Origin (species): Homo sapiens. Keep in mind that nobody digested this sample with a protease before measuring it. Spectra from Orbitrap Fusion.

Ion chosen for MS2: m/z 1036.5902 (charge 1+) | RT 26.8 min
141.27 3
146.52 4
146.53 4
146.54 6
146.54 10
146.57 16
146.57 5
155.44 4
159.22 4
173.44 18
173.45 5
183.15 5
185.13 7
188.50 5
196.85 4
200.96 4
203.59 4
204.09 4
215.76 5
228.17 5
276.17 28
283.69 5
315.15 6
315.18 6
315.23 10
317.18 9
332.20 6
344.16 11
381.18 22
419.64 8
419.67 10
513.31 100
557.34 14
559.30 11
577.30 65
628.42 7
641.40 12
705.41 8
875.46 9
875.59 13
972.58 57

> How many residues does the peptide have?
Its length is 9 residues.

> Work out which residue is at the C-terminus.
Lysine, K.

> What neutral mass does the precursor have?
First m/z − 1.00728, then × 1: 1035.583 Da.

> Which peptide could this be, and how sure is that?
AIFKPVM(+15.99)SK
How sure: confident, 99%

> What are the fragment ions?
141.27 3 unknown
146.52 4 unknown
146.53 4 unknown
146.54 6 unknown
146.54 10 unknown
146.57 16 unknown
146.57 5 unknown
155.44 4 unknown
159.22 4 unknown
173.44 18 unknown
173.45 5 unknown
183.15 5 unknown
185.13 7 b2
188.50 5 unknown
196.85 4 unknown
200.96 4 unknown
203.59 4 unknown
204.09 4 unknown
215.76 5 unknown
228.17 5 unknown
276.17 28 unknown
283.69 5 unknown
315.15 6 unknown
315.18 6 unknown
315.23 10 unknown
317.18 9 y3-CH4SO
332.20 6 b3
344.16 11 internal PVM(+15.99)
381.18 22 y3
419.64 8 unknown
419.67 10 unknown
513.31 100 y5-CH4SO
557.34 14 b5
559.30 11 y5-H2O
577.30 65 y5
628.42 7 unknown
641.40 12 y6-CH4SO
705.41 8 y6
875.46 9 unknown
875.59 13 unknown
972.58 57 precursor-CH4SO

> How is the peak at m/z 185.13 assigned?
The ion observed at m/z 185.13 is b2. It represents the first 2 residues (AI), charge 1+.

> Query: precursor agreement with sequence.
We calculate m/z 1036.5860, so the error is +4.1 ppm.